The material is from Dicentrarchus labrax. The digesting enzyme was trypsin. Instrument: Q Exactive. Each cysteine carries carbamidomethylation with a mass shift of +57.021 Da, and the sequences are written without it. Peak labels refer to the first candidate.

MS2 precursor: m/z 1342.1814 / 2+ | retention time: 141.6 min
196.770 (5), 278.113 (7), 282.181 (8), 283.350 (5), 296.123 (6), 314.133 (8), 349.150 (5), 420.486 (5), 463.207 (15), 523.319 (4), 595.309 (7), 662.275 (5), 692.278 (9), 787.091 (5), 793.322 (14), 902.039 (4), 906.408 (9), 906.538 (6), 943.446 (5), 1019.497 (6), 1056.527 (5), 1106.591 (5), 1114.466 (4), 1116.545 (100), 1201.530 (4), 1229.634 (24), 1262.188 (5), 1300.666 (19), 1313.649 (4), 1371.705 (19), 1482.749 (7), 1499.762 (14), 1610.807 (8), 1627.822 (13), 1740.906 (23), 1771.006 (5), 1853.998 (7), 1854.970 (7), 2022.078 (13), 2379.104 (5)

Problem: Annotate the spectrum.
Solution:
278.113  b2
282.181  int. PAL
296.123  int. PDT-H2O
314.133  int. PDT
349.150  b3
463.207  y3
595.309  int. PDTPAL
662.275  b6
692.278  y5
793.322  y6
906.408  y7
943.446  b9
1019.497  y8
1056.527  b10
1116.545  y9
1229.634  y10
1300.666  y11
1371.705  y12
1499.762  y13
1610.807  y14-NH3
1627.822  y14
1740.906  y15
1853.998  y16
2022.078  y18

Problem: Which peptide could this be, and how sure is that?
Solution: YNAPDTPALLQQAALPLLTNDQCR
Certainty: very high, 99%
Lower-ranked matches: none close

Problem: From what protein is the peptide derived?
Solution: chymotrypsin (LOC127351039, A0A8C4GRJ5), residues 164 to 187.

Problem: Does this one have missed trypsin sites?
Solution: Count: 0.

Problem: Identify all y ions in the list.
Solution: y3, y5, y6, y7, y8, y9, y10, y11, y12, y13, y14, y15, y16 and y18.